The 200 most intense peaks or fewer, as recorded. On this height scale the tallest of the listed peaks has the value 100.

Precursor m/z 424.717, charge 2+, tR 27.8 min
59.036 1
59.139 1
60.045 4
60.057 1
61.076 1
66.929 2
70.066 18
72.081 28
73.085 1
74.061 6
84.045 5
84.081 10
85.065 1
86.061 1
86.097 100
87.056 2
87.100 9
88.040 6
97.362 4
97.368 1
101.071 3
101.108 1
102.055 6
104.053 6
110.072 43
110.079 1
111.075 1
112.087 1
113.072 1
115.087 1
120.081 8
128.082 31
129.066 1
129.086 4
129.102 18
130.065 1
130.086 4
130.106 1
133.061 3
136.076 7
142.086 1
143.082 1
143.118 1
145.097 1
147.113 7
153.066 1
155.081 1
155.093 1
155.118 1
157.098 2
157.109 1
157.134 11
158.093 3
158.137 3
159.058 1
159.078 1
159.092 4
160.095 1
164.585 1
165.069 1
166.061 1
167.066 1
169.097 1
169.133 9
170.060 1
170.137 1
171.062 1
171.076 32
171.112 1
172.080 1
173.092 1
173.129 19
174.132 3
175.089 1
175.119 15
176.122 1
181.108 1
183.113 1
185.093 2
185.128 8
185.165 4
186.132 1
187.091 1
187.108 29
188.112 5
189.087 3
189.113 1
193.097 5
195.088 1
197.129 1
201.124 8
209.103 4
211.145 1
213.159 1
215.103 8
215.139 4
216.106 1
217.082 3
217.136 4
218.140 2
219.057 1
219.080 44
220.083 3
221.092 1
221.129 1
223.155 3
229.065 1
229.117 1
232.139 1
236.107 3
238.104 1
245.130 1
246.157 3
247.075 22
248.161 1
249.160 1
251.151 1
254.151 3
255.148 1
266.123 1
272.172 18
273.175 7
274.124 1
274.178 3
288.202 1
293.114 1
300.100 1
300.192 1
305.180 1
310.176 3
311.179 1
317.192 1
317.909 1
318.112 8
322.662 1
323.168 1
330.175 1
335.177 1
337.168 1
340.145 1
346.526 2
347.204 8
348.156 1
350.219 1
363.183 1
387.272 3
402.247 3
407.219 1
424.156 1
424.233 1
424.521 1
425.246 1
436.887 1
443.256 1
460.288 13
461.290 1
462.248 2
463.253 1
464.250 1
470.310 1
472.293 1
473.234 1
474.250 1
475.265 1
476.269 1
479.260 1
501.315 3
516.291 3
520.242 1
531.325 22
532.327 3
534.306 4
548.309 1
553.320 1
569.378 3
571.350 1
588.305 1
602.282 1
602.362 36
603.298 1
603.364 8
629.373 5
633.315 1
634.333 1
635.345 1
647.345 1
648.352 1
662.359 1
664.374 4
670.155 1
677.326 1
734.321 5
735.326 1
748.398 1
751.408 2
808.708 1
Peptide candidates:
* DMAALTAR - confident, 99%
Modifications: none | Chemical formula: C34H61N11O12S | Calculated monoisotopic mass: 847.4222 Da | Explained intensity: 37% | Backbone bonds with an ion: 6 of 7 | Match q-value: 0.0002 | Protein: Kynureninase (kynU, A1B5B3) | Protein positions: 181-188 | Taxon: Paracoccus denitrificans | Measured neutral mass: 847.419 Da | Stretches of unproven order: D1-M2
Interpreted peaks:
m/z 74.061: imm. T
m/z 86.097: imm. L/I
m/z 87.100: imm. L/I isotope
m/z 88.040: a1
m/z 104.053: imm. M
m/z 112.087: imm. R-NH3
m/z 157.109: y1-H2O
m/z 158.093: y1-NH3
m/z 175.119: y1
m/z 176.122: y1 isotope
m/z 219.080: a2
m/z 220.083: a2 isotope
m/z 229.065: b2-H2O
m/z 246.157: y2
m/z 247.075: b2
m/z 274.124: MAA internal
m/z 300.100: b3-H2O
m/z 318.112: b3
m/z 330.175: y3-NH3
m/z 347.204: y3
m/z 460.288: y4
m/z 461.290: y4 isotope
m/z 531.325: y5
m/z 532.327: y5 isotope
m/z 602.362: y6
m/z 603.364: y6 isotope

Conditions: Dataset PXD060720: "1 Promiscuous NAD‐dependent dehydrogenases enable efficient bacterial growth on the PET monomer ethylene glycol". Derived from Paracoccus denitrificans SD1. Experimental condition: material: cells. The enzyme used for digestion was trypsin. Mass spectrometer Orbitrap Exploris 480, fragmentation HCD.